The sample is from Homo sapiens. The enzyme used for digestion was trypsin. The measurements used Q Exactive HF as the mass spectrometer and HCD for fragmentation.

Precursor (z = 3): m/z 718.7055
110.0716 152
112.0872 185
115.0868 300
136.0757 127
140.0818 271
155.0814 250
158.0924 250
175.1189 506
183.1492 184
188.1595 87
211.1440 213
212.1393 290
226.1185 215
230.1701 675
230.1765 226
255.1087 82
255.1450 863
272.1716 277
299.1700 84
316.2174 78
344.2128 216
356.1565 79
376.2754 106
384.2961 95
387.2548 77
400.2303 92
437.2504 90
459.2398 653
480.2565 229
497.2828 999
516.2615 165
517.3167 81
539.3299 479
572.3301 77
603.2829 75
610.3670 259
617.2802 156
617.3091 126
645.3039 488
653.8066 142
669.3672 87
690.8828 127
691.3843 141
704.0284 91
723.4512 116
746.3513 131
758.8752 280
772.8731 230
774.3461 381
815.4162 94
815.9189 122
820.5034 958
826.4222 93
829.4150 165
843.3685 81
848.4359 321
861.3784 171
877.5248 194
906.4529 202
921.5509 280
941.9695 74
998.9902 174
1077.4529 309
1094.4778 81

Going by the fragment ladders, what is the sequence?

The precursor m/z of 718.7055 at charge 3+ translates to a neutral mass of 2153.095 Da.

y series | from C-terminus | start H2O + H+ (19.018):
y1 175.1189: +156.1011 = R
y2 272.1716: +97.0527 = P
y? 400.2303: +128.0587 = possibly Q, or A + G
y? 497.2828: +97.0525 = P
y? 610.3670: +113.0842 = L/I
y? 723.4512: +113.0842 = L/I
y? 820.5034: +97.0522 = P
y? 921.5509: +101.0475 = T
Remaining mass between the last y ion and MH+: 1232.55 = residues not identified by this step

The b ions, taken from the N-terminus, build up from a proton (1.007):
b1 344.2128: +343.2055 = N with the terminal +229.16
b2 459.2398: +115.0270 = D
b3 516.2615: +57.0217 = G
b4 645.3039: +129.0424 = E
b5 774.3461: +129.0422 = E
b6 861.3784: +87.0323 = S
b8 1077.4529: +216.0745 = possibly D + T, or E + S

b 1077.4529 plus y 921.5509 differs from the neutral mass plus two protons by 156.11 = R

Partial sequence: (tmt)-NDGEES<216.0745>RTPLLP<128.0587>PR. I and L are not distinguished.

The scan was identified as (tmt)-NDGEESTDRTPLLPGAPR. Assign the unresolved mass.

Gap 216.0745 -> TD (216.075)
Gap 128.0587 -> GA (128.059)
Calculated mass 2153.092 Da; observed 2153.095 Da.

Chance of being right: 99%
Marked peaks:
m/z 112.0872: R-NH3 immonium
m/z 155.0814: int PG
m/z 158.0924: y1-NH3
m/z 175.1189: y1
m/z 183.1492: int PL-CO
m/z 211.1440: int PL
m/z 226.1185: int PGA
m/z 230.1701: tag ion
m/z 255.1450: y2-NH3
m/z 272.1716: y2
m/z 316.2174: a1
m/z 344.2128: b1
m/z 400.2303: y4
m/z 459.2398: b2
m/z 480.2565: y5-NH3
m/z 497.2828: y5
m/z 516.2615: b3
m/z 539.3299: y10^2
m/z 610.3670: y6
m/z 617.2802: b9^2
m/z 617.3091: a4
m/z 645.3039: b4
m/z 690.8828: y13^2
m/z 691.3843: y13^2 13C
m/z 723.4512: y7
m/z 746.3513: a5
m/z 772.8731: b12^2
m/z 774.3461: b5
m/z 820.5034: y8
m/z 829.4150: b13^2
m/z 843.3685: b6-H2O
m/z 848.4359: y16^2
m/z 861.3784: b6
m/z 906.4529: b15^2
m/z 921.5509: y9
m/z 941.9695: b16^2
m/z 1077.4529: b8